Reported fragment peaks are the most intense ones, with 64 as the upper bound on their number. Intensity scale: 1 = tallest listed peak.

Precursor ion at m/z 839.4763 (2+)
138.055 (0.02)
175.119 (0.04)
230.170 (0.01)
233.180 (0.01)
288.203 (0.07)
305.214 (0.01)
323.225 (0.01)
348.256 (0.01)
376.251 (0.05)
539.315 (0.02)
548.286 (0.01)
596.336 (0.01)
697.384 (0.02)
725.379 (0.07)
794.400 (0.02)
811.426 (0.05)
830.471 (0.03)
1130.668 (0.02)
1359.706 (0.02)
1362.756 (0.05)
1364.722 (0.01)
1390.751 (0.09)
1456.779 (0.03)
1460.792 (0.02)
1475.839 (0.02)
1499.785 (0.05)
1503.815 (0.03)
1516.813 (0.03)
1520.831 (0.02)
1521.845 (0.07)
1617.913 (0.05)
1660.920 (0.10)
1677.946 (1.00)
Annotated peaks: 175.119 [y1]; 288.203 [y2]; 548.286 [y4]; 1130.668 [b4]; 1390.751 [b6]; 1362.756 [a6]; 830.471 [precursor-18^2]; 1677.946 [precursor]; 305.214 [tag ion]
Best match: [+304.2071]-K[+304.2071]ELEMEIR with a sodium ion in place of a proton (+21.982 Da) (unlocalised)
Estimated probability: 40%

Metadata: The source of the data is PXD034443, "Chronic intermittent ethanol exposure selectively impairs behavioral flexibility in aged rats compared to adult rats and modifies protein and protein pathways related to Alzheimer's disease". In terms of species, the sample is from Rattus norvegicus. Experimental condition: material: hippocampus; time: aged (70 weeks old at start); tmt mix: ethanol gavage and water gavage rats; fraction: 24. Enzyme: trypsin. Which instrument? Q Exactive HF.